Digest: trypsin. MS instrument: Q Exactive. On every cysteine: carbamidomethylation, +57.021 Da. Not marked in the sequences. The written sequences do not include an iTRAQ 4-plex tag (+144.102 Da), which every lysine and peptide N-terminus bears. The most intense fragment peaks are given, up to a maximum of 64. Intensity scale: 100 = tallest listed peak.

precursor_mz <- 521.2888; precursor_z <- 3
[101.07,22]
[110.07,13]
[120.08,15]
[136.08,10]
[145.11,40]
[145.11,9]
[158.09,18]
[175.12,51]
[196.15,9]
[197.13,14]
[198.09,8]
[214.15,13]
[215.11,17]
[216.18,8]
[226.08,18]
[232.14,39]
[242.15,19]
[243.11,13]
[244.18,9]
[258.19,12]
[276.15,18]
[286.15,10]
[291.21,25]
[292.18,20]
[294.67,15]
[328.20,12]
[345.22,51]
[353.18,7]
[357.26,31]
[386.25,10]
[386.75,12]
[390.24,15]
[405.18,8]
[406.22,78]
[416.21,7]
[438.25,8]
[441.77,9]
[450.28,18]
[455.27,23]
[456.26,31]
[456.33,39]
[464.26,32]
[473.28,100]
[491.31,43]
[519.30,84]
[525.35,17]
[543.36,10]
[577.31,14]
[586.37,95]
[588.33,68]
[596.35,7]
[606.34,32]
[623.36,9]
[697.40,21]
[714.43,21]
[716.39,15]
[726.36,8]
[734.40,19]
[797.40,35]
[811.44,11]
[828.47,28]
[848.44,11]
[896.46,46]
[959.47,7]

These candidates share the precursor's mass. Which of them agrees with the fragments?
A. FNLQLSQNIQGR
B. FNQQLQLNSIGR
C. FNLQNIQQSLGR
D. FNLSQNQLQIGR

Answer: D, FNLSQNQLQIGR. Counting the matched b and y ions gives 6 for A, 5 for B, 6 for C and 13 for D.

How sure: very high
Identified fragments: {"101.07": "immonium Q", "120.08": "immonium F", "145.11": "cleaved tag", "158.09": "y1-NH3", "175.12": "y1", "214.15": "internal QL-CO", "215.11": "y2-NH3", "232.14": "y2", "242.15": "internal QL", "243.11": "internal QN", "292.18": "b1", "328.20": "y3-NH3", "345.22": "y3", "406.22": "b2", "455.27": "y4-H2O", "456.26": "y4-NH3", "473.28": "y4", "491.31": "a3", "519.30": "b3", "586.37": "y5", "588.33": "b4-H2O", "606.34": "b4", "697.40": "y6-NH3", "714.43": "y6", "716.39": "b5-H2O", "734.40": "b5", "811.44": "y7-NH3", "828.47": "y7", "848.44": "b6", "959.47": "b7-NH3"}